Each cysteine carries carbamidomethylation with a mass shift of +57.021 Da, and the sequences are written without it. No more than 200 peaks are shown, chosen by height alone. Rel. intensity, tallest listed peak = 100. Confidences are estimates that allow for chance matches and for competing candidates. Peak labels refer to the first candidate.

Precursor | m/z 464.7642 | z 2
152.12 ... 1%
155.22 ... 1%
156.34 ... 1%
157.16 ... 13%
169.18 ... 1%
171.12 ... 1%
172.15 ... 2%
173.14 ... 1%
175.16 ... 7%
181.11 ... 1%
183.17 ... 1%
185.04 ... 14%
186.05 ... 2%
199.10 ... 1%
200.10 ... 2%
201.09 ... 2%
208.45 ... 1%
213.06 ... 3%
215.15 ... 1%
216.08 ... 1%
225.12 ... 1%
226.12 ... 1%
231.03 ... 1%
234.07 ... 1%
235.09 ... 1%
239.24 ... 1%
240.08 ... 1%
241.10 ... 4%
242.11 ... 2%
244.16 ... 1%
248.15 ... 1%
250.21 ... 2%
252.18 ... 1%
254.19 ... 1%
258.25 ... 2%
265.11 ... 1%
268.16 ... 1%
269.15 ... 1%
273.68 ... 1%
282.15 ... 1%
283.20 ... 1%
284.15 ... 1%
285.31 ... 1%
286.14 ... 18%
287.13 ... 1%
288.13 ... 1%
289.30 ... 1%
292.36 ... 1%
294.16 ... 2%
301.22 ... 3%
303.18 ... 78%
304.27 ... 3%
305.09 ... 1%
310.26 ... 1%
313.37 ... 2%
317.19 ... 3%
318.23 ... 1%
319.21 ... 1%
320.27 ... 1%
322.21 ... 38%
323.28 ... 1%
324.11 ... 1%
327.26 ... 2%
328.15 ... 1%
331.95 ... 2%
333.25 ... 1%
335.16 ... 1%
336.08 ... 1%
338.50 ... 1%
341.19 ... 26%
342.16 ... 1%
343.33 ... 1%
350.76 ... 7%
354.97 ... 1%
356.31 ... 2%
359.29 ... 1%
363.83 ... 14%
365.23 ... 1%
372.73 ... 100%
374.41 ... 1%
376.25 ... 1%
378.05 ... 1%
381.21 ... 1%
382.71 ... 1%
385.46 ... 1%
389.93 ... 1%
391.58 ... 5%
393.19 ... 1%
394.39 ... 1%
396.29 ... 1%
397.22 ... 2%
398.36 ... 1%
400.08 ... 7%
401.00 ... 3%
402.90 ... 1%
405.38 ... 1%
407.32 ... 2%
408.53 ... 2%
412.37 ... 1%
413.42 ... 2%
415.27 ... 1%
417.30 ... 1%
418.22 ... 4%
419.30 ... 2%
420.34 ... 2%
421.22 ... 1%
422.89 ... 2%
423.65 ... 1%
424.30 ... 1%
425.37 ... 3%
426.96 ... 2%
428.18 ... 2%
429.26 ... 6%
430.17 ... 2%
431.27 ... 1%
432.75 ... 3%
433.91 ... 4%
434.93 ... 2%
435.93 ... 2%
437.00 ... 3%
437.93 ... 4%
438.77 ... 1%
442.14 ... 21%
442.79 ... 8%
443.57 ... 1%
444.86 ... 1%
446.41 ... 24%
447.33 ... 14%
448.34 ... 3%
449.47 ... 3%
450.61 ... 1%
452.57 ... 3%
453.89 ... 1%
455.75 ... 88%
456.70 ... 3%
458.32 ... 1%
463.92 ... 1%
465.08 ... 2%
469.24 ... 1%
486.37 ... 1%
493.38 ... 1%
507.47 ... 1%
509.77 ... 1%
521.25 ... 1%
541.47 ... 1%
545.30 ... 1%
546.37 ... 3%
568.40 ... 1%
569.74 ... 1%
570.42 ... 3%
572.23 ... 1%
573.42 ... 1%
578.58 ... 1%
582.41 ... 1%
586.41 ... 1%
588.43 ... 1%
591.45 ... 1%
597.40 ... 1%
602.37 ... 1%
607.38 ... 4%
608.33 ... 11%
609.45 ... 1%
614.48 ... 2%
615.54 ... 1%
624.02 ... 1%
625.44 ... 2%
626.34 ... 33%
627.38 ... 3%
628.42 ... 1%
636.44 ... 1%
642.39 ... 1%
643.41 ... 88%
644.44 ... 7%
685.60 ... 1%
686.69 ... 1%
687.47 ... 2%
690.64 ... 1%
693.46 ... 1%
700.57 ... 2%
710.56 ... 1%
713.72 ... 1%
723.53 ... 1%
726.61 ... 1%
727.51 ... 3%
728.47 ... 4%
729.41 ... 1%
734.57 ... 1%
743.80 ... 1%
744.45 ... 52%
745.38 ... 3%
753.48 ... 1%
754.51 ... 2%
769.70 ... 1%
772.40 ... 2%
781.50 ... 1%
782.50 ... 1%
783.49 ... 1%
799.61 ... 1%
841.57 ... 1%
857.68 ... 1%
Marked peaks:
ion	m/z
y_1+	175.16
y_2+	303.18
y_3+	418.22
y_4+	546.37
y_5+	643.41
y_5++	322.21
y_6+	744.45
y_6++	372.73
y_7++	429.26
b_2+	185.04
b_3+	286.14
b_6+	626.34
y_5-H2O+	625.44
y_6-H2O++	363.83
b_6-H2O+	608.33
a_2+ or y_1-H2O+	157.16
p-H2O++	455.75
b_6-H2O+ iso1	609.45
b_6+ iso1	627.38
y_5+ iso1	644.44
y_6+ iso1	745.38
Possible sequences:
- AITPQDKR - 99%
Chemical formula: C39H69N13O13; Error: +0.1 ppm; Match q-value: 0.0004; From protein: UPF0637 protein NWMN_0972 (NWMN_0972, A6QFW2); Residues: 173-180; Organism: Staphylococcus aureus; Observed mass: 927.514 Da

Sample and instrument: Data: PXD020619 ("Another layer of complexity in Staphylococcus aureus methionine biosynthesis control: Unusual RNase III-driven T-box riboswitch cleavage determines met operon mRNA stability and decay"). The sample analysed here came from Staphylococcus aureus subsp. aureus str. Newman. Digestion: trypsin. The method of fragmentation was CID. Expect fragment mass errors of up to 0.5 m/z.